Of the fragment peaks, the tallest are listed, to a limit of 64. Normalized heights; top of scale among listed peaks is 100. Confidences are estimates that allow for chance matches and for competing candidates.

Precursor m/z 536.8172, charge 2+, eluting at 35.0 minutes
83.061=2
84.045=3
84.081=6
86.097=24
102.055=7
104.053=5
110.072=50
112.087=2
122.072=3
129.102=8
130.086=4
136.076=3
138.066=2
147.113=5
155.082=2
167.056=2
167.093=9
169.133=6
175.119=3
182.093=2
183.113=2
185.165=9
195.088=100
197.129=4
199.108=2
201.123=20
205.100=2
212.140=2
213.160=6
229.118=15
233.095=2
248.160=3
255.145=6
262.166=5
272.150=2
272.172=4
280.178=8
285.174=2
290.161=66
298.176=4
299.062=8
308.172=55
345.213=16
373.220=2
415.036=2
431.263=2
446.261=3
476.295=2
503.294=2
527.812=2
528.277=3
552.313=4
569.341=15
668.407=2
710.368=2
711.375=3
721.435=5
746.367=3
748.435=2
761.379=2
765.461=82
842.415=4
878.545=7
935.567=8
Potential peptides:
- HGIPVPVTPR: secure, 99%
PTMs: none
Molecular formula: C49H81N15O12
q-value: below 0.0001
Measured neutral mass: 1071.620 Da
Residues whose order the peaks leave open: P6-V7
Explained peaks:
83.061=2 unknown
84.045=3 unknown
84.081=6 unknown
86.097=24 imm L/I
102.055=7 unknown
104.053=5 unknown
110.072=50 imm H
112.087=2 imm R-NH3
122.072=3 unknown
129.102=8 unknown
130.086=4 unknown
136.076=3 unknown
138.066=2 unknown
147.113=5 unknown
155.082=2 unknown
167.056=2 unknown
167.093=9 a2
169.133=6 internal-PV-CO
175.119=3 y1
182.093=2 unknown
183.113=2 internal-VT-H2O
185.165=9 unknown
195.088=100 b2
197.129=4 internal-PV
199.108=2 internal-TP
201.123=20 internal-VT
205.100=2 unknown
212.140=2 unknown
213.160=6 unknown
229.118=15 unknown
233.095=2 unknown
248.160=3 unknown
255.145=6 y2-NH3
262.166=5 unknown
272.150=2 unknown
272.172=4 y2
280.178=8 a3
285.174=2 y5++
290.161=66 b3-H2O
298.176=4 internal-PVT
299.062=8 unknown
308.172=55 b3
345.213=16 unknown
373.220=2 y3
415.036=2 unknown
431.263=2 y8-NH3++
446.261=3 unknown
476.295=2 unknown
503.294=2 unknown
527.812=2 p-H2O++
528.277=3 unknown
552.313=4 y5-NH3
569.341=15 y5
668.407=2 y6
710.368=2 unknown
711.375=3 unknown
721.435=5 unknown
746.367=3 unknown
748.435=2 y7-NH3
761.379=2 unknown
765.461=82 y7
842.415=4 unknown
878.545=7 y8
935.567=8 y9

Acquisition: The sample is from Dicentrarchus labrax. Conditions of this sample: material: liver; time: 85 days of feeding. Digestion: trypsin. The instrument used was Q Exactive.